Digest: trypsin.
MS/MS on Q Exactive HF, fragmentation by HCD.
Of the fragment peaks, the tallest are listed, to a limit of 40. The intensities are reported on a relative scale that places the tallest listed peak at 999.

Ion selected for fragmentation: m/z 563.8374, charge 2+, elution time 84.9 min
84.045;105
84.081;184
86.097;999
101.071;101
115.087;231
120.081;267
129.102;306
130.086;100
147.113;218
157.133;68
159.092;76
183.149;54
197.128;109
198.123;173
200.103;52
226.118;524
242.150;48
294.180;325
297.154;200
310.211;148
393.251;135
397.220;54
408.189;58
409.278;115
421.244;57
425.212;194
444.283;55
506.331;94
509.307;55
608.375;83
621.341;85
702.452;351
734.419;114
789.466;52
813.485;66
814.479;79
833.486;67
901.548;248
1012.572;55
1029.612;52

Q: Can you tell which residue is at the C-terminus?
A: Lysine (K).

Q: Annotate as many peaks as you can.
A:
| m/z | ion |
|---|---|
| 147.113 | y1 |
| 294.180 | y2 |
| 393.251 | y3 |
| 506.331 | y4 |
| 702.452 | y6 |
| 901.548 | y8 |
| 1029.612 | y9 |
| 226.118 | b2 |
| 297.154 | b3 |
| 425.212 | b4 |
| 621.341 | b6 |
| 734.419 | b7 |
| 833.486 | b8 |
| 129.102 | y1-18 |
| 130.086 | y1-17 |
| 813.485 | y7-17 |
| 1012.572 | y9-17 |
| 408.189 | b4-17 |
| 198.123 | a2 |
| 397.220 | a4 |
| 197.128 | int. PV |
| 200.103 | int. QA |
| 310.211 | int. PVL |
| 409.278 | int. PVLV |
| 84.045 | imm. Q-17 |
| 84.081 | imm. K-17 |
| 86.097 | imm. L/I |
| 101.071 | imm. Q |
| 120.081 | imm. F |

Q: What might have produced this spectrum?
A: PQAQPVLVFK - almost certain